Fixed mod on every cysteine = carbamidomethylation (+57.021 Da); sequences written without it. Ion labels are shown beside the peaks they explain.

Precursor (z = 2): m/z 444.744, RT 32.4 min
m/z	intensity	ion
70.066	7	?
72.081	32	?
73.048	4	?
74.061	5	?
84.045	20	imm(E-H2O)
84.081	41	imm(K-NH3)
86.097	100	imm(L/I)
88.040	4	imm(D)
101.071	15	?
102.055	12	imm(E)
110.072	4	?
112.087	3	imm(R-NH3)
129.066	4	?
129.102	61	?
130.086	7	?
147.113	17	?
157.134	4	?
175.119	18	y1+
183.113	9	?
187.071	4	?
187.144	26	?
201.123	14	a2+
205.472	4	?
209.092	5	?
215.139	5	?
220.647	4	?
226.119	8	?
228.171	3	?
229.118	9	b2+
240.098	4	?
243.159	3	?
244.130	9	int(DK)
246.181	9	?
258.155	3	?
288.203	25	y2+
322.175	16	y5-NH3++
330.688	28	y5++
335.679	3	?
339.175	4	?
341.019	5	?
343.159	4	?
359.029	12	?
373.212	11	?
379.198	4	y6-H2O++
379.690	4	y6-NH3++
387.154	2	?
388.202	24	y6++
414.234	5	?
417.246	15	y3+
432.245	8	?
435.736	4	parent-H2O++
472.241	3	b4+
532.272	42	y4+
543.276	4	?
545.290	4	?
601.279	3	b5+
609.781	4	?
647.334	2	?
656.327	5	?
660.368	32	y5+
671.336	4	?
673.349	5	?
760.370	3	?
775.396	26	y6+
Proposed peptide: LDKDEIR - 99%
Molecular formula: C37H65N11O14 | Calculated mass: 887.4712 Da | Bonds covered: 6 of 6 | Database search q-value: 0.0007 | From protein: Reticulocalbin-1 (RCN1, Q15293) | Residues: 264-270 | Species: Homo sapiens | Measured neutral mass: 887.473 Da

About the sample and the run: The specimen is from Homo sapiens. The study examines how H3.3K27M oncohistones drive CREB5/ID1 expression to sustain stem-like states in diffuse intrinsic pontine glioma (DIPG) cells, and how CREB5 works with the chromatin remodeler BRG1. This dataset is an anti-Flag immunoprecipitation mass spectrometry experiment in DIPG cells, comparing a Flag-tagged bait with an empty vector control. Digest: trypsin. Measured on Q Exactive HF (HCD).